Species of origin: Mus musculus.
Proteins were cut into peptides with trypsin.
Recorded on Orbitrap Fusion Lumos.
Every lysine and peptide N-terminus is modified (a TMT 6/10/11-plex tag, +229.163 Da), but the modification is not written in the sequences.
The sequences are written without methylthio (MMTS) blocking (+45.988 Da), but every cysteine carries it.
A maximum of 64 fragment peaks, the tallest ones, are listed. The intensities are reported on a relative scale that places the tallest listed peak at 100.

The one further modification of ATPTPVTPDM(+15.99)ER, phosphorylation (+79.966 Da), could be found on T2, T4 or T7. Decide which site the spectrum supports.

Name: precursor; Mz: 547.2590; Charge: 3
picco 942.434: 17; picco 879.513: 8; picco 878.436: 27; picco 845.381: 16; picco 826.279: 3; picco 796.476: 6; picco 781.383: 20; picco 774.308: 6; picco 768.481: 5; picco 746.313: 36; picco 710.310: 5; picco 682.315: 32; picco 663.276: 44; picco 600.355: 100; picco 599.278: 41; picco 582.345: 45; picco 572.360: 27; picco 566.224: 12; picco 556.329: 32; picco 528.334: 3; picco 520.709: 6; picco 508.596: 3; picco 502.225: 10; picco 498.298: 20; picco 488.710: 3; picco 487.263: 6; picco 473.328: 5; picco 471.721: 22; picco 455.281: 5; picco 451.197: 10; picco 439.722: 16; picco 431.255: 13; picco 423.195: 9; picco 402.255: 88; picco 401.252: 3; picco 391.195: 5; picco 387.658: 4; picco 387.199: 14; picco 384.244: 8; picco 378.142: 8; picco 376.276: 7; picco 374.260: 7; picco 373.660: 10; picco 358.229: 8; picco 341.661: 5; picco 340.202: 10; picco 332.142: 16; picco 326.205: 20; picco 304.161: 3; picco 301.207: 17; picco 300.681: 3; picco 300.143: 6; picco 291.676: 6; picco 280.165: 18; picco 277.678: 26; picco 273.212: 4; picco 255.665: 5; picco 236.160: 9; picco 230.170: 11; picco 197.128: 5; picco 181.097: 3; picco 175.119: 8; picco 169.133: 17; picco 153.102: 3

Assigned site T7: ATPTPVT(+79.97)PDM(+15.99)ER. Compatible with y8++ at 520.709, b4 at 600.355 and b6 at 796.476: T7. Not compatible: T4. A modification at T7 accounts for b2 at 402.255, y8++ at 520.709 and b4 at 600.355, whereas one at T2 does not.

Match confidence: 0.99
Peak annotations: 175.12 is y1, 304.16 is y2, 451.20 is y3, 566.22 is y4, 663.28 is y5, 332.14 is y5++, 520.71 is y8++, 301.21 is b1, 402.26 is b2, 600.36 is b4, 796.48 is b6, 387.20 is y3-CH4SO, 502.23 is y4-CH4SO, 599.28 is y5-CH4SO, 300.14 is y5-CH4SO++, 746.31 is y6-H3PO4, 826.28 is y6-H2O, 373.66 is y6-H3PO4++, 845.38 is y7-H3PO4, 423.20 is y7-H3PO4++, 942.43 is y8-H3PO4, 471.72 is y8-H3PO4++, 488.71 is y8-CH4SO++, 384.24 is b2-H2O, 582.35 is b4-H2O, 879.51 is b7-H3PO4, 273.21 is a1, 374.26 is a2, 572.36 is a4, 768.48 is a6, 169.13 is internal-PV-CO, 197.13 is internal-PV, 378.14 is internal-PVT(+79.97), 230.17 is cleaved tag